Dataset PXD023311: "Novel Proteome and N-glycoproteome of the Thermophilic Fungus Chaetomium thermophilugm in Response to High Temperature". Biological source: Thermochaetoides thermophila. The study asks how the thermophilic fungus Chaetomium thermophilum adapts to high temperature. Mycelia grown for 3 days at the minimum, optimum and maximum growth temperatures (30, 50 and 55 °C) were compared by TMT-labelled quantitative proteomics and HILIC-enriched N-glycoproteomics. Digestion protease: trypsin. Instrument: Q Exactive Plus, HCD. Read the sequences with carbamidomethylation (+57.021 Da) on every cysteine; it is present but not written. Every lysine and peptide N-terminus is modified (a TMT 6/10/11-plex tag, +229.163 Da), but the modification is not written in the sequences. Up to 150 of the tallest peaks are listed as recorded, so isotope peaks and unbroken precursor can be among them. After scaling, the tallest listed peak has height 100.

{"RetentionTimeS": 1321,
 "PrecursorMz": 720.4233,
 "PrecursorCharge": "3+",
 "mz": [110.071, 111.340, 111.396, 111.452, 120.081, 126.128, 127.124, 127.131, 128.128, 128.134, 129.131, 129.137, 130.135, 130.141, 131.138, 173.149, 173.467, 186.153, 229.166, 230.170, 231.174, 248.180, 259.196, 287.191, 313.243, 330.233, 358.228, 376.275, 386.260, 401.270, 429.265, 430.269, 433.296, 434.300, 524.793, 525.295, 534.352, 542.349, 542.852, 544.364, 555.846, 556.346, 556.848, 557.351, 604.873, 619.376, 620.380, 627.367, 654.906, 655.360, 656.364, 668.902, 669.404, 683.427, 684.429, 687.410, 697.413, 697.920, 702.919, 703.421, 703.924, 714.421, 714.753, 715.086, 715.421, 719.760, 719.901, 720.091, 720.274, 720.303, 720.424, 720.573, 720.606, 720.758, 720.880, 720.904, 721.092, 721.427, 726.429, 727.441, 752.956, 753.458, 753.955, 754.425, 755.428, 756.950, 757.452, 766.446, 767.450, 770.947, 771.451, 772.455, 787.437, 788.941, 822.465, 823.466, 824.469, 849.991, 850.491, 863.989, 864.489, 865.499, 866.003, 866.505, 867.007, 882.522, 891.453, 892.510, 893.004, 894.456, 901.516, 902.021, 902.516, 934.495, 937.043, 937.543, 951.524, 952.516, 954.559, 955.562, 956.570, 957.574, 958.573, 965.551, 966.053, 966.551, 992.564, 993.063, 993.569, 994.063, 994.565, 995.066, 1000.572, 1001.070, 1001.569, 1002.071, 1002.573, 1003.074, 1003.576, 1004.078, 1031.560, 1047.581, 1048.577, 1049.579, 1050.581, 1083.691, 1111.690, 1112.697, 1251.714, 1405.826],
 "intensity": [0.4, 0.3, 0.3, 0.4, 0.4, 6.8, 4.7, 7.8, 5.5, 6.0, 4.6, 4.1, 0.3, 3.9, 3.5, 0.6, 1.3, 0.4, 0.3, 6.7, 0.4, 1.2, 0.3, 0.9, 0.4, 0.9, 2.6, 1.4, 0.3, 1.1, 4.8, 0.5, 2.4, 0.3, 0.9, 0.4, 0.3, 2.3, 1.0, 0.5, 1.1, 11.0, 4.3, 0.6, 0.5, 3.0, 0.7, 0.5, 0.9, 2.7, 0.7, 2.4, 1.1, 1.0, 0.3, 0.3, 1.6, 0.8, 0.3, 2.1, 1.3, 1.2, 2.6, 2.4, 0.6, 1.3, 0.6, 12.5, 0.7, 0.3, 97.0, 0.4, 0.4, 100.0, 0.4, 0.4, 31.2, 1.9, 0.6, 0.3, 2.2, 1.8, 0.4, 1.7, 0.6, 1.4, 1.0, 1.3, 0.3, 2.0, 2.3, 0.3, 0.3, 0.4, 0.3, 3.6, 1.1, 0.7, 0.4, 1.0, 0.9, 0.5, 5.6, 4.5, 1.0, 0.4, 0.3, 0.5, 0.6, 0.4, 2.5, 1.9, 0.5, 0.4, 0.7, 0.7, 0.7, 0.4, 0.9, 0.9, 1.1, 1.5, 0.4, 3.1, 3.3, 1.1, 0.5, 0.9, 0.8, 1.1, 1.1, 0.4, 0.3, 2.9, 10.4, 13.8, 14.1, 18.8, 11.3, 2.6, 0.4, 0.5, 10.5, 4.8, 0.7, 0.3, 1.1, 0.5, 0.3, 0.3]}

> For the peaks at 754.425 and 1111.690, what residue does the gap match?
The gap comes to 357.265. The residue that fits is lysine (K) with a TMT 6/10/11-plex tag, residue mass 357.258.

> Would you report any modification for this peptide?
None to report.

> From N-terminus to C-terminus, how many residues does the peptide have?
14 residues in total.

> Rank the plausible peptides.
GAAPEVKPQGFWGK (99%)

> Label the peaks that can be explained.
mz,ion
376.275,y1+
433.296,y2+
619.376,y3+
766.446,y4+
823.466,y5+
951.524,y6+
1048.577,y7+
524.793,y7++
1405.826,y8+
703.421,y8++
752.956,y9++
866.003,y11++
901.516,y12++
937.043,y13++
287.191,b1+
358.228,b2+
429.265,b3+
655.360,b5+
754.425,b6+
1111.690,b7+
556.346,b7++
604.873,b8++
668.902,b9++
697.413,b10++
770.947,b11++
863.989,b12++
934.495,y6-NH3+
1031.560,y7-NH3+
893.004,y12-NH3++
259.196,a1+
330.233,a2+
401.270,a3+
627.367,a5+
726.429,a6+
1083.691,a7+
714.421,prec-H2O+++
714.753,prec-NH3+++
720.424,prec+++
683.427,internal PEVK
120.081,Imm-F
230.170,cleaved tag
126.128,tag reporter
127.124,tag reporter
127.131,tag reporter
128.128,tag reporter
128.134,tag reporter
129.131,tag reporter
129.137,tag reporter
130.135,tag reporter
130.141,tag reporter
131.138,tag reporter
231.174,cleaved tag iso1
430.269,b3+ iso1
434.300,y2+ iso1
525.295,y7++ iso1
556.848,b7++ iso1
557.351,b7++ iso2
620.380,y3+ iso1
656.364,b5+ iso1
669.404,b9++ iso1
684.429,internal PEVK iso1
697.920,b10++ iso1
703.924,y8++ iso1
715.086,prec-NH3+++ iso1
715.421,prec-NH3+++ iso2
720.758,prec+++ iso1
721.092,prec+++ iso2
721.427,prec+++ iso3
753.458,y9++ iso1
753.955,y9++ iso2
755.428,b6+ iso1
767.450,y4+ iso1
771.451,b11++ iso1
824.469,y5+ iso1
864.489,b12++ iso1
866.505,y11++ iso1
867.007,y11++ iso2
902.021,y12++ iso1
902.516,y12++ iso2
937.543,y13++ iso1
1049.579,y7+ iso1
1050.581,y7+ iso2
1112.697,b7+ iso1

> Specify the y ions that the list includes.
y1, y2, y3, y4, y5, y6, y7, y8, y9, y11, y12 and y13.

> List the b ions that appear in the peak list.
b1, b2, b3, b5, b6, b7, b8, b9, b10, b11 and b12.